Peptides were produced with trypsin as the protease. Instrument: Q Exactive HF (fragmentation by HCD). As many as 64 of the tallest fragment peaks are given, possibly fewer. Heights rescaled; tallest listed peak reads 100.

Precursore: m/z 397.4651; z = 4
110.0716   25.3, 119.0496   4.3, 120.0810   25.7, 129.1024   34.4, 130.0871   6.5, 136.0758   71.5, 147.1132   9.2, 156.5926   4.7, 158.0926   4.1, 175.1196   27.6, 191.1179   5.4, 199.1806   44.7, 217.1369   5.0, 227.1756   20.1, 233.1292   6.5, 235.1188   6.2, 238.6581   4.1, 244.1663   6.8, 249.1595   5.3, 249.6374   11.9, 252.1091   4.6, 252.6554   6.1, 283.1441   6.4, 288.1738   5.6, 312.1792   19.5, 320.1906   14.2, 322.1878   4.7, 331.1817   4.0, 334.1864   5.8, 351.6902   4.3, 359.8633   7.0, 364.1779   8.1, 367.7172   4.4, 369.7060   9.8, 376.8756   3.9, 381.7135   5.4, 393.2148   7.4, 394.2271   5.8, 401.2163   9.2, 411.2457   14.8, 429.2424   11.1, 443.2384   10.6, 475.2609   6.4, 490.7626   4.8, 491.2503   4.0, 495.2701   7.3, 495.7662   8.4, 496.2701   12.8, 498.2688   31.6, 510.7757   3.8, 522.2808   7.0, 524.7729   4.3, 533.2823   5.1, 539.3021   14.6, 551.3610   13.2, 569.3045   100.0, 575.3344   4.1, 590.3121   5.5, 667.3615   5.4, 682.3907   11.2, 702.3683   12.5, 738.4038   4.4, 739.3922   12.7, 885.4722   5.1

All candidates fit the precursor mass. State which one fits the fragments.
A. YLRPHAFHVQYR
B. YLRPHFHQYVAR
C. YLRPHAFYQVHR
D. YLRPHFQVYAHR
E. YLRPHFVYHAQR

It's C: YLRPHAFYQVHR. Counting the matched b and y ions gives 10 for A, 4 for B, 15 for C, 6 for D and 4 for E.

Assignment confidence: 0.99
Ions assigned:
y1 +R	175.1196
y2 +H	312.1792
y2^2+	156.5926
y3 +V	411.2457
y4 +Q	539.3021
y5 +Y	702.3683
y5^2+	351.6902
y11^3+	475.2609
b5	667.3615
b5^2+	334.1864
b6 +A	738.4038
b6^2+	369.7060
b7 +F	885.4722
b7^2+	443.2384
b8^2+ +Y	524.7729
y1-NH3	158.0926
y4-NH3	522.2808
a2	249.1595
immonium H	110.0716
immonium F	120.0810
immonium Y	136.0758